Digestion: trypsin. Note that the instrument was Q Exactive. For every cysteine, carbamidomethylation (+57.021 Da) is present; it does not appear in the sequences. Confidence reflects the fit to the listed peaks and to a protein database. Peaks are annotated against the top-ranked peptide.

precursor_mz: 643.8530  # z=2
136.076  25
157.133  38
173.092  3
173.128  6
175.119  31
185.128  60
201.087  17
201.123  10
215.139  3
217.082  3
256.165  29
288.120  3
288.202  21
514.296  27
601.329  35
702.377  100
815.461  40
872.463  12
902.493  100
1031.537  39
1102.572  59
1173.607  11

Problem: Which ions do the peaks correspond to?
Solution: 175.119 (y1 +R), 288.202 (y2 +I), 514.296 (y4 +PE), 601.329 (y5 +S), 702.377 (y6 +T), 815.461 (y7 +L), 902.493 (y8 +S), 1031.537 (y9 +E), 1102.572 (y10 +A), 1173.607 (y11 +A), 185.128 (b2 +LA), 256.165 (b3 +A), 157.133 (a2), 173.092 (int(AE-CO)), 173.128 (int(SL-CO)), 201.087 (int(AE)), 201.123 (int(SL)), 215.139 (int(LT)), 217.082 (int(ES)), 288.120 (int(AES))

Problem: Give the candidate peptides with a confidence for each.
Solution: LAAESLTSPEIR - 99%